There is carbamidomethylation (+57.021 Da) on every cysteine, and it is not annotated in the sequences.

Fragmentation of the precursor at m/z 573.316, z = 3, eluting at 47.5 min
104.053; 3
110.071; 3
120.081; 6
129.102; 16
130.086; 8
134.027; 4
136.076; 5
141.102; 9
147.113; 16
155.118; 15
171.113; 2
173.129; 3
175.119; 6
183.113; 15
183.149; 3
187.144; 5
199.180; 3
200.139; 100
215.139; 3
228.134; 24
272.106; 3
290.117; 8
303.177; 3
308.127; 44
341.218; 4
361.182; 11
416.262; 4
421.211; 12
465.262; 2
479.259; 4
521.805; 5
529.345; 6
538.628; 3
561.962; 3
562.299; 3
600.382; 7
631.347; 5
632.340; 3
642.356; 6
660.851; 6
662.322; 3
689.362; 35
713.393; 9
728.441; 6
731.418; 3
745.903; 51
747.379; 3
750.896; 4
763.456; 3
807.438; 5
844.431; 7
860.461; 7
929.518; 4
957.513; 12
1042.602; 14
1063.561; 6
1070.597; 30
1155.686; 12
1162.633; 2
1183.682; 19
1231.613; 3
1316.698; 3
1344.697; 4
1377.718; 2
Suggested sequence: unassigned
Measured neutral mass: 1716.926 Da

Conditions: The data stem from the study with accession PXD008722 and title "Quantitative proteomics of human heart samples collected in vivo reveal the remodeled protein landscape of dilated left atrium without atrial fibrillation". Biological source: Homo sapiens. Sample conditions: material: right atrium biopsy; clinical group: mitral valve regurgitation; fraction: 5. The protein sample was treated with trypsin for digestion. Data were collected with HCD fragmentation on Q Exactive.